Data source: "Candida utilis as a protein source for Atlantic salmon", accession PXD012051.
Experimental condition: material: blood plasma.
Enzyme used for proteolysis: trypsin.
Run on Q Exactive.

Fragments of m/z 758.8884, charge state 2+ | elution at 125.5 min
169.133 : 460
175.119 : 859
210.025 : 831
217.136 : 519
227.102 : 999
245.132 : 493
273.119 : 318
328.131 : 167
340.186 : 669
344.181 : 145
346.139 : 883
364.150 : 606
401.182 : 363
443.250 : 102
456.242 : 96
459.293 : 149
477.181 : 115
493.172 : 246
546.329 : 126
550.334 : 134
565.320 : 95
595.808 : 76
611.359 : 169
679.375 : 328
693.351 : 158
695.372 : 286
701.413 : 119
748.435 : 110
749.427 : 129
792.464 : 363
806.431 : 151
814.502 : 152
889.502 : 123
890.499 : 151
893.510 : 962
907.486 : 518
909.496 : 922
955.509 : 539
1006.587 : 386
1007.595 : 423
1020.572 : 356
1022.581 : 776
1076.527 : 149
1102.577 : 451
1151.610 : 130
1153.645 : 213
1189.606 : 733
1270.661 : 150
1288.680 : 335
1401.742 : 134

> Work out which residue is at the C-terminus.
R = arginine.

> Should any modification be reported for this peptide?
Yes, the following: oxidation on M4.

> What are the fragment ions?
y7 893.510
b3-H2O 346.139
y1 175.119
b3 364.150
y8 isotope 1007.595
y8 1006.587
y6 792.464
y5 679.375
b4-H2O 493.172
int(TIE) 344.181
y4 550.334
int(TIEV) 443.250

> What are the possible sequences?
ESFM[Oxidation]LTIEVLYR
Match probability: 99%